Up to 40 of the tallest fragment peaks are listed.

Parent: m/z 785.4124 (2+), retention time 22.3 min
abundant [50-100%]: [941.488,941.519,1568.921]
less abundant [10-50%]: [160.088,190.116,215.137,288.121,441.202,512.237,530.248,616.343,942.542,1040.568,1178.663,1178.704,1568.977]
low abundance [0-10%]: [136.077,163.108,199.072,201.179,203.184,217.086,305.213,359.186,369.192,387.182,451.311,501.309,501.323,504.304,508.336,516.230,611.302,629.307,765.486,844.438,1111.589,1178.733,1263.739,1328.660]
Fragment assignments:
* 501.309 = y5
* 616.343 = y6
* 844.438 = y8
* 941.519 = y9
* 1040.568 = y10
* 1111.589 = y11
* 530.248 = b5
* 629.307 = b6
* 441.202 = b4-H2O
* 512.237 = b5-H2O
* 611.302 = b6-H2O
* 215.137 = a2
* 387.182 = internal SEAV
Plausible peptides: {"EISEAVPIDDVAGVR": "fairly confident, 90%"}
Molecular formula: C67H112N18O25
Calculated monoisotopic mass: 1568.8046 Da
Bonds covered: 6 of 14
Precursor neutral mass: 1568.810 Da
Residues whose order the peaks leave open: E1-E4, I8-D9, V11-R15

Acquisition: Biological source: Arachis hypogaea. The sample: run type: fraction series; material: shell; extract: high-pH reversed-phase peptide fraction; itraq channels: mixed treatment conditions. The proteins had been digested by trypsin. The measurements were made on TripleTOF 5600.